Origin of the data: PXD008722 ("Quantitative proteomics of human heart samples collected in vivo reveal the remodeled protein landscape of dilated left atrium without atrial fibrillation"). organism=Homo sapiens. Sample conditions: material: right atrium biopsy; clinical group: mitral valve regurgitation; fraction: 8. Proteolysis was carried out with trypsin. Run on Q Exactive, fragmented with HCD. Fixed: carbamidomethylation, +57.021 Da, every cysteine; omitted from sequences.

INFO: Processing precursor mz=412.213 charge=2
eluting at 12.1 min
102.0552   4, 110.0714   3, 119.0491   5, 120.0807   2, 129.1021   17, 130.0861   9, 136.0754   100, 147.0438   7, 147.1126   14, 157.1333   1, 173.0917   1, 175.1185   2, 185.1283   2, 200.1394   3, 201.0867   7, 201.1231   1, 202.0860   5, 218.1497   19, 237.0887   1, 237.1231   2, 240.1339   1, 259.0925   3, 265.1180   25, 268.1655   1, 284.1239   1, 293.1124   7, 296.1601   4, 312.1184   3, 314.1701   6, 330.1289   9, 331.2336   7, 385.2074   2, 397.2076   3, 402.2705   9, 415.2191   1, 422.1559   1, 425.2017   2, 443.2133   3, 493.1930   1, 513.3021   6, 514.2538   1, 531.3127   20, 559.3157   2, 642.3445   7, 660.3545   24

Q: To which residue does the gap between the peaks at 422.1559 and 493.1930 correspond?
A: The distance between the peaks is 71.0371, which fits the residue mass of alanine (A), 71.0371.

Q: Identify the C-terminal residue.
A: The residue is lysine (K).

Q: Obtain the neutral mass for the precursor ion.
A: By the relation M = (m/z − 1.00728) × 2, M is 822.411 Da.

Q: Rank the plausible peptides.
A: YQ[Deamidated]EALAK (prob. 0.99)

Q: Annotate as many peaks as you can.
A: 147.1126 (y1) | 218.1497 (y2) | 331.2336 (y3) | 402.2705 (y4) | 531.3127 (y5) | 660.3545 (y6) | 293.1124 (b2) | 422.1559 (b3) | 493.1930 (b4) | 129.1021 (y1-H2O) | 130.0861 (y1-NH3) | 200.1394 (y2-H2O) | 201.1231 (y2-NH3) | 513.3021 (y5-H2O) | 642.3445 (y6-H2O) | 265.1180 (a2) | 157.1333 (AL-CO internal) | 173.0917 (EA-CO internal) | 185.1283 (AL internal) | 201.0867 (EA internal) | 259.0925 (Q[Deamidated]E internal) | 296.1601 (EAL-H2O internal) | 312.1184 (Q[Deamidated]EA-H2O internal) | 314.1701 (EAL internal) | 330.1289 (Q[Deamidated]EA internal) | 385.2074 (EALA internal) | 443.2133 (Q[Deamidated]EAL internal) | 102.0552 (imm. E) | 136.0754 (imm. Y)

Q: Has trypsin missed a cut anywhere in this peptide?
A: None were missed.